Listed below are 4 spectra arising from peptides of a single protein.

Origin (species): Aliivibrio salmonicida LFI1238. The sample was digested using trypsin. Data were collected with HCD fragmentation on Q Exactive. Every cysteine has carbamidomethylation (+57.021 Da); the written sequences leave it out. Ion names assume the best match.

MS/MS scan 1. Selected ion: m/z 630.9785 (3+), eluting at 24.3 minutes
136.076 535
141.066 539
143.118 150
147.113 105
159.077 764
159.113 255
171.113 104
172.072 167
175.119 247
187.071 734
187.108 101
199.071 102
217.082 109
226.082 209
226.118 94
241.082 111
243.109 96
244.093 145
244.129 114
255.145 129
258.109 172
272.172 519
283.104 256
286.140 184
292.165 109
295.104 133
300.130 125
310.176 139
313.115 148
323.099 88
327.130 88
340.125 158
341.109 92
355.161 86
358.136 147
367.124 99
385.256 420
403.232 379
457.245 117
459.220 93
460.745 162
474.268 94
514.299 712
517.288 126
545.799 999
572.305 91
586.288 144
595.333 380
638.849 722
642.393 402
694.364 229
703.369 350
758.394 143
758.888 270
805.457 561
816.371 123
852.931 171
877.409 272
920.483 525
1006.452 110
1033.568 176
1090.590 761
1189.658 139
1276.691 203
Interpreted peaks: 175.119: y1 | 272.172: y2 | 385.256: y3 | 514.299: y4 | 642.393: y5 | 805.457: y6 | 403.232: y6++ | 920.483: y7 | 460.745: y7++ | 1033.568: y8 | 517.288: y8++ | 1090.590: y9 | 545.799: y9++ | 1189.658: y10 | 595.333: y10++ | 1276.691: y11 | 638.849: y11++ | 703.369: y12++ | 852.931: y15++ | 187.071: b2 | 244.093: b3 | 358.136: b4 | 255.145: y2-NH3 | 694.364: y12-H2O++ | 758.394: y13-H2O++ | 758.888: y13-NH3++ | 226.082: b3-H2O | 340.125: b4-H2O | 341.109: b4-NH3 | 159.077: a2 | 143.118: int GL-CO | 159.113: int SV-CO | 171.113: int GL | 172.072: int GN | 187.108: int SV | 199.071: int ES-H2O | 217.082: int ES | 226.118: int SVG-H2O | 243.109: int NQ | 244.129: int SVG | 258.109: int QE | 286.140: int GLD | 292.165: int YK | 300.130: int GNQ | 136.076: Imm-Y
Peptide call: GEGNQESVGLDYKELPR
Estimated confidence: near certain
Likely also present: NKSEIEDAEYQEFYK (3+), giving 147.113: y1 | 310.176: y2 | 457.245: y3 | 459.220: b4 | 572.305: b5 | 586.288: y4 | 816.371: b7 | 877.409: y6 | 1006.452: y7

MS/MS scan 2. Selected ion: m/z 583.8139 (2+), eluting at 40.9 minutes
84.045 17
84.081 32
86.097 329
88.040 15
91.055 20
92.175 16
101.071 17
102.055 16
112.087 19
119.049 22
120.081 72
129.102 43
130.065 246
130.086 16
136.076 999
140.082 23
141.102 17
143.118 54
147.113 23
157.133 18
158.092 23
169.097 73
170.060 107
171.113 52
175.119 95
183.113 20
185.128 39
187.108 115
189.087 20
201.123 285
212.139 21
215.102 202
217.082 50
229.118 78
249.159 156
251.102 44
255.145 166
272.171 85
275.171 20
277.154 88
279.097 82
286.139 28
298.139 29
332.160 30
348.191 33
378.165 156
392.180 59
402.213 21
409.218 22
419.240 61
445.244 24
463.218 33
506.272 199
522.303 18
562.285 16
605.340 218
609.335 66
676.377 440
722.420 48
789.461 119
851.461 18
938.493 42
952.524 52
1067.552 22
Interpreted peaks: 175.119: y1 | 272.171: y2 | 419.240: y3 | 506.272: y4 | 605.340: y5 | 676.377: y6 | 789.461: y7 | 952.524: y8 | 1067.552: y9 | 215.102: b2 | 378.165: b3 | 562.285: b5 | 158.092: y1-NH3 | 255.145: y2-NH3 | 402.213: y3-NH3 | 187.108: a2 | 143.118: int AV-CO | 157.133: int LA-CO | 171.113: int AV | 185.128: int LA | 249.159: int YL-CO | 251.102: int DY-CO | 277.154: int YL | 279.097: int DY | 332.160: int SFP | 348.191: int YLA | 392.180: int DYL | 463.218: int DYLA | 86.097: Imm-L/I | 88.040: Imm-D | 112.087: Imm-R-NH3 | 120.081: Imm-F | 136.076: Imm-Y
Peptide call: VDYLAVSFPR
Estimated confidence: near certain

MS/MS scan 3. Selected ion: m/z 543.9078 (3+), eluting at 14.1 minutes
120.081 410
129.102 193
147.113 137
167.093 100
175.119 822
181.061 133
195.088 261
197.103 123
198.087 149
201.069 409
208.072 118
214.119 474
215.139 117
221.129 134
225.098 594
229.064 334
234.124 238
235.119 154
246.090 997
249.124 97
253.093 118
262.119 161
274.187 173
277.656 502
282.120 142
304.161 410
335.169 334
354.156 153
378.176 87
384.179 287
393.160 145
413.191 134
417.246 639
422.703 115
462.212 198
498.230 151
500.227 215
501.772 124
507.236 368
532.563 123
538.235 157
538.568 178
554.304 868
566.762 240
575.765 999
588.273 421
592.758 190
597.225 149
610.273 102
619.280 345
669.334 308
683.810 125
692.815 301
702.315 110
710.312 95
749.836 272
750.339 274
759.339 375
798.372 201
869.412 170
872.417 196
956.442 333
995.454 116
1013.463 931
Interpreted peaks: 175.119: y1 | 304.161: y2 | 417.246: y3 | 554.304: y4 | 277.656: y4++ | 669.334: y5 | 335.169: y5++ | 798.372: y6 | 869.412: y7 | 956.442: y8 | 1013.463: y9 | 507.236: y9++ | 575.765: y10++ | 619.280: y11++ | 413.191: y11+++ | 692.815: y12++ | 462.212: y12+++ | 749.836: y13++ | 500.227: y13+++ | 246.090: b2 | 393.160: b3 | 995.454: y9-H2O | 498.230: y9-H2O++ | 566.762: y10-H2O++ | 610.273: y11-H2O++ | 683.810: y12-H2O++ | 229.064: b2-NH3 | 538.235: parent-NH3+++ | 167.093: int HG-CO | 195.088: int HG | 197.103: int SH-CO | 225.098: int SH | 234.124: int NF-CO | 253.093: int DH | 262.119: int NF | 282.120: int SHG | 120.081: Imm-F | 538.568: parent-NH3+++ isotope | 750.339: y13++ isotope
Peptide call: MNFSHGSAEDHIER
Estimated confidence: near certain

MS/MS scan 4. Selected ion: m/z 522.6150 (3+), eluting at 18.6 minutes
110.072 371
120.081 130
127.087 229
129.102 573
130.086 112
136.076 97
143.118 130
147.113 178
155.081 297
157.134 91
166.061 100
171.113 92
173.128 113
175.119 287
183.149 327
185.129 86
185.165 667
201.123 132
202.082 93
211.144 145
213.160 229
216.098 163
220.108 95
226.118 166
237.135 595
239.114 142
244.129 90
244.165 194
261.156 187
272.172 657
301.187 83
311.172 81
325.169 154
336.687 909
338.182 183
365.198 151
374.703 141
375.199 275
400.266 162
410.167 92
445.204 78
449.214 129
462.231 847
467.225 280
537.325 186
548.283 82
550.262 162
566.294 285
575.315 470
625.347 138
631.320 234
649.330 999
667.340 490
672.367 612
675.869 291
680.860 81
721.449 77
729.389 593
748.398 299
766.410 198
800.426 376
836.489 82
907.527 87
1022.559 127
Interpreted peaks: 147.113: y1 | 261.156: y2 | 375.199: y3 | 462.231: y4 | 575.315: y5 | 672.367: y6 | 336.687: y6++ | 729.389: y7 | 365.198: y7++ | 800.426: y8 | 237.135: b2 | 338.182: b3 | 467.225: b4 | 566.294: b5 | 667.340: b6 | 766.410: b7 | 129.102: y1-H2O | 130.086: y1-NH3 | 244.129: y2-NH3 | 445.204: y4-NH3 | 449.214: b4-H2O | 548.283: b5-H2O | 649.330: b6-H2O | 325.169: b6-H2O++ | 748.398: b7-H2O | 374.703: b7-H2O++ | 127.087: int GP-CO | 143.118: int VA-CO | 155.081: int GP | 171.113: int VA | 173.128: int VT-CO | 183.149: int PL-CO | 201.123: int VT | 202.082: int SN | 211.144: int PL | 226.118: int AGP | 239.114: int HT | 110.072: Imm-H
Peptide call: VHTEVTVAGPLSNNK
Estimated confidence: near certain

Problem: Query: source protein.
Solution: Pyruvate kinase (pykA, B6ERK0).

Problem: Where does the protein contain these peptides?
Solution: MNFSHGSAEDHIER (37-50), GEGNQESVGLDYKELPR (103-119), VHTEVTVAGPLSNNK (146-160), VDYLAVSFPR (190-199).

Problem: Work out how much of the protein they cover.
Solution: 56 of the 481 residues, or 12%.